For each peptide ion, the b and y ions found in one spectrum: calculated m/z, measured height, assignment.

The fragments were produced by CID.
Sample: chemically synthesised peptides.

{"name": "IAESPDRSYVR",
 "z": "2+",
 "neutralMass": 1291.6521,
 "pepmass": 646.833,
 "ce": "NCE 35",
 "ions": [[185.128,1,"b2"],[314.171,1,"b3"],[340.696,26,"y5 2+"],[401.203,3,"b4"],[437.251,2,"y3"],[446.735,4,"y7 2+"],[490.251,100,"y8 2+"],[524.283,8,"y4"],[554.773,3,"y9 2+"],[590.291,3,"y10 2+"],[613.283,6,"b6"],[680.384,15,"y5"],[769.384,2,"b7"],[856.416,1,"b8"],[1019.479,4,"b9"],[1118.548,20,"b10"]]}

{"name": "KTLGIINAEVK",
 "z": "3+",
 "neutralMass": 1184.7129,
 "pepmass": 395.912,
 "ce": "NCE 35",
 "ions": [[147.113,3,"y1"],[230.150,1,"b2"],[246.181,5,"y2"],[257.173,4,"b5 2+"],[280.656,26,"y5 2+"],[313.715,49,"b6 2+"],[337.198,33,"y6 2+"],[343.234,3,"b3"],[370.737,12,"b7 2+"],[375.224,12,"y3"],[400.255,9,"b4"],[406.255,4,"b8 2+"],[422.250,3,"y8 2+"],[446.261,16,"y4"],[470.777,4,"b9 2+"],[478.792,2,"y9 2+"],[513.340,100,"b5"],[520.311,4,"b10 2+"],[529.316,2,"y10 2+"],[560.304,92,"y5"],[626.424,15,"b6"],[673.388,9,"y6"],[740.466,1,"b7"]]}

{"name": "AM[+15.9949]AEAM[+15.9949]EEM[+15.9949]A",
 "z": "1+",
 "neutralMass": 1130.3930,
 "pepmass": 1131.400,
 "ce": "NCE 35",
 "ions": [[419.159,4,"b4"],[490.197,1,"b5"],[495.176,3,"y4"],[637.232,18,"b6"],[642.211,18,"y5"],[713.248,33,"y6"],[766.275,46,"b7"],[842.291,8,"y7"],[895.317,66,"b8"],[913.328,54,"y8"],[1042.353,100,"b9"],[1060.363,2,"y9"]]}

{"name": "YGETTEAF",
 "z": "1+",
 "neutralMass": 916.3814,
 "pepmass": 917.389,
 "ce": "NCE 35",
 "ions": [[350.135,8,"b3"],[451.182,8,"b4"],[467.214,5,"y4"],[552.230,8,"b5"],[568.261,5,"y5"],[681.273,41,"b6"],[697.304,2,"y6"],[752.310,100,"b7"],[754.325,1,"y7"]]}

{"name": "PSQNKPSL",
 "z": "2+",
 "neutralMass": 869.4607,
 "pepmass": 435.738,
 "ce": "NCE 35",
 "ions": [[132.102,1,"y1"],[185.092,15,"b2"],[219.134,7,"y2"],[313.151,20,"b3"],[316.187,2,"y3"],[326.674,6,"b6 2+"],[343.695,11,"y6 2+"],[370.190,35,"b7 2+"],[387.211,14,"y7 2+"],[427.194,75,"b4"],[555.289,3,"b5"],[558.325,100,"y5"],[652.341,4,"b6"],[686.383,27,"y6"],[739.373,3,"b7"],[773.415,29,"y7"]]}

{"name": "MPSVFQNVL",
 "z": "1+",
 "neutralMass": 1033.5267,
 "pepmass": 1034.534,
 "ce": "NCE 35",
 "ions": [[316.133,2,"b3"],[345.213,2,"y3"],[415.201,3,"b4"],[473.272,4,"y4"],[562.269,6,"b5"],[620.340,14,"y5"],[690.328,24,"b6"],[719.409,2,"y6"],[804.371,36,"b7"],[806.441,2,"y7"],[903.493,100,"y8"]]}

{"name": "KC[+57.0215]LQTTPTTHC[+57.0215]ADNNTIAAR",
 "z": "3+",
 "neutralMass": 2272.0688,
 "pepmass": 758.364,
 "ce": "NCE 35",
 "ions": [[246.156,5,"y2"],[265.641,2,"b4 2+"],[289.133,5,"b2"],[317.193,7,"y3"],[402.217,6,"b3"],[415.215,4,"b7 2+"],[430.277,12,"y4"],[465.739,2,"b8 2+"],[530.276,4,"b4"],[531.325,20,"y5"],[553.256,10,"y10 2+"],[584.793,11,"b10 2+"],[621.786,20,"y11 2+"],[631.323,5,"b5"],[645.368,9,"y6"],[664.808,26,"b11 2+"],[672.310,16,"y12 2+"],[700.326,16,"b12 2+"],[722.833,26,"y13 2+"],[732.371,23,"b6"],[771.360,30,"y14 2+"],[814.861,4,"b14 2+"],[821.884,22,"y15 2+"],[872.408,35,"y16 2+"],[874.438,26,"y8"],[922.407,4,"b16 2+"],[930.471,5,"b8"],[936.437,9,"y17 2+"],[945.475,34,"y9"],[978.949,4,"b17 2+"],[992.979,54,"y18 2+"],[1014.467,9,"b18 2+"],[1031.519,12,"b9"],[1072.994,100,"y19 2+"],[1105.505,37,"y10"],[1168.578,6,"b10"],[1242.564,5,"y11"],[1541.713,9,"y14"]]}

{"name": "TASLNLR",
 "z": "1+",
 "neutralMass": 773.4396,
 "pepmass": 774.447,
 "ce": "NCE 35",
 "ions": [[260.124,10,"b3"],[288.203,37,"y2"],[373.208,13,"b4"],[402.246,21,"y3"],[487.251,45,"b5"],[515.330,50,"y4"],[600.335,100,"b6"],[602.362,51,"y5"],[673.399,37,"y6"]]}

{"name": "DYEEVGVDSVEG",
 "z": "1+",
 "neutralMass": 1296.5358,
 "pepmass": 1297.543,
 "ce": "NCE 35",
 "ions": [[537.183,3,"b4"],[605.278,3,"y6"],[636.251,11,"b5"],[662.299,17,"y7"],[693.273,13,"b6"],[761.368,13,"y8"],[792.341,65,"b7"],[890.410,10,"y9"],[907.368,22,"b8"],[994.400,38,"b9"],[1019.453,5,"y10"],[1093.468,97,"b10"],[1222.511,100,"b11"]]}

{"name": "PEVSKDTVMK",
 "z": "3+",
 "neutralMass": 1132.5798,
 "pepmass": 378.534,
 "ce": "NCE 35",
 "ions": [[147.113,20,"y1"],[189.114,3,"y3 2+"],[227.103,30,"b2"],[271.153,4,"b5 2+"],[278.153,14,"y2"],[297.152,4,"y5 2+"],[326.171,11,"b3"],[328.666,42,"b6 2+"],[361.199,9,"y6 2+"],[404.715,21,"y7 2+"],[413.203,10,"b4"],[428.724,8,"b8 2+"],[454.250,100,"y8 2+"],[478.269,29,"y4"],[494.244,13,"b9 2+"],[518.771,40,"y9 2+"],[541.298,11,"b5"],[593.296,29,"y5"],[656.325,2,"b6"],[721.391,3,"y6"],[808.423,4,"y7"],[856.441,5,"b8"]]}

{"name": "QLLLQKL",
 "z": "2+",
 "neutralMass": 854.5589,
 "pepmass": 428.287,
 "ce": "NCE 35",
 "ions": [[132.102,7,"y1"],[242.150,22,"b2"],[260.197,76,"y2"],[307.715,19,"y5 2+"],[355.234,20,"b3"],[362.739,21,"b6 2+"],[364.257,2,"y6 2+"],[388.255,100,"y3"],[468.318,6,"b4"],[501.340,66,"y4"],[596.377,12,"b5"],[614.424,45,"y5"],[724.472,7,"b6"],[727.508,2,"y6"]]}